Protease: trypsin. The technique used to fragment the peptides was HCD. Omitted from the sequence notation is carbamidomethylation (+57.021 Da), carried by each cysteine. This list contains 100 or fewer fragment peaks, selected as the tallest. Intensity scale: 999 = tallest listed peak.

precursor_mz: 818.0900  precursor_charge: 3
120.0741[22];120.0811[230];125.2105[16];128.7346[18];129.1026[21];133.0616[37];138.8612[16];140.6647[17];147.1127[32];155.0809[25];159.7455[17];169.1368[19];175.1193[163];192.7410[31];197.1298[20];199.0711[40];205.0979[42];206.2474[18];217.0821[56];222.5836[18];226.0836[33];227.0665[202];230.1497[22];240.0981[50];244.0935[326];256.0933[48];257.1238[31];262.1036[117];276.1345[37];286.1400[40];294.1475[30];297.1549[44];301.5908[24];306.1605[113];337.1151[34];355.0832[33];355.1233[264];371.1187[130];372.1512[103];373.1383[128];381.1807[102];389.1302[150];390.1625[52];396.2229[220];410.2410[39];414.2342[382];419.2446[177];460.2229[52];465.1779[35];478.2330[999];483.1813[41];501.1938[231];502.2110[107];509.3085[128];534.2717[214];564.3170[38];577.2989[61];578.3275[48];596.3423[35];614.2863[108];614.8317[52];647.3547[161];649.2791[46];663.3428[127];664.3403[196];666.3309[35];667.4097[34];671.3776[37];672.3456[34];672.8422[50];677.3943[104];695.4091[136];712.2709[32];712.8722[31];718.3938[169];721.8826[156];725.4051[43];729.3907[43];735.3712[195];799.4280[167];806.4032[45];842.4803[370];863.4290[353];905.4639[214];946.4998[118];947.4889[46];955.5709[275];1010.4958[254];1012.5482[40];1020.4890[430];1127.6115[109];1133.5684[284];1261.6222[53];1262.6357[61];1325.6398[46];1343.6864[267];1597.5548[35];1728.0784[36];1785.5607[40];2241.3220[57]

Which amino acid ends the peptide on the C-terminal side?
K, that is, lysine.

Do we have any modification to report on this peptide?
Yes, the peptide carries oxidation on M24.

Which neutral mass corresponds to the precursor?
2451.248 Da, obtained as 3 × (m/z − 1.00728).

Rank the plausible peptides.
IPAGAVSVFLGDTDVFGAASVPSM[+15.9949]K (confidence 0.98)

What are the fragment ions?
120.0811: Imm-F, 129.1026: y1-H2O, 147.1127: y1, 230.1497: y2-CH4SO, 276.1345: FGA internal, 286.1400: LGD internal, 294.1475: y2, 297.1549: PAGA internal, 381.1807: y3, 389.1302: GDTD internal, 396.2229: PAGAV internal, 410.2410: b5, 414.2342: y4-CH4SO, 460.2229: y4-H2O, 478.2330: y4, 509.3085: b6, 577.2989: y5, 578.3275: b7-H2O, 596.3423: b7, 664.3403: y6, 667.4097: a8, 671.3776: y7-CH4SO, 677.3943: b8-H2O, 695.4091: b8, 735.3712: y7, 799.4280: y9-CH4SO, 806.4032: y8, 842.4803: b9, 863.4290: y9, 946.4998: y10-CH4SO, 1010.4958: y10, 1127.6115: b12, 1325.6398: y13, 1343.6864: b14

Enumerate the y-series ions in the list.
y1, y2, y3, y4, y5, y6, y7, y8, y9, y10 and y13.

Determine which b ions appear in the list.
b5, b6, b7, b8, b9, b12 and b14.

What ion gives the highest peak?
The ion at m/z 478.2330 is y4, corresponding to the last 4 residues (PSMK), charge 1+.